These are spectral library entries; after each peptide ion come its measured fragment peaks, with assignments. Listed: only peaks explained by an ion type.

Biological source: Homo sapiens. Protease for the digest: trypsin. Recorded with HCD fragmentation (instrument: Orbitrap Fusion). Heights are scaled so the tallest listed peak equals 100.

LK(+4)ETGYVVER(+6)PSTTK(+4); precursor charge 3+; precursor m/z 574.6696
1246.695	12 = y11
1189.681	6 = y10
1026.623	28 = y9
927.552	44 = y8
910.526	5 = y8-17
828.488	18 = y7
804.959	12 = y14^2
796.442	6 = y14-17^2
738.901	71 = y13^2
730.399	26 = y13-17^2
729.893	20 = y13-18^2
699.437	7 = y6
674.380	40 = y12^2
623.854	16 = y11^2
595.842	7 = y10^2 13C
595.341	7 = y10^2
537.315	29 = y5
536.976	11 = y14^3
513.814	7 = y9^2
464.282	7 = y8^2
375.252	6 = b3
322.141	7 = int TGY
288.117	6 = int ETG
252.183	5 = y2
246.210	10 = b2
151.137	10 = y1
136.076	19 = immonium Y
134.111	5 = y1-17
133.127	100 = y1-18
Chance of being right: 99%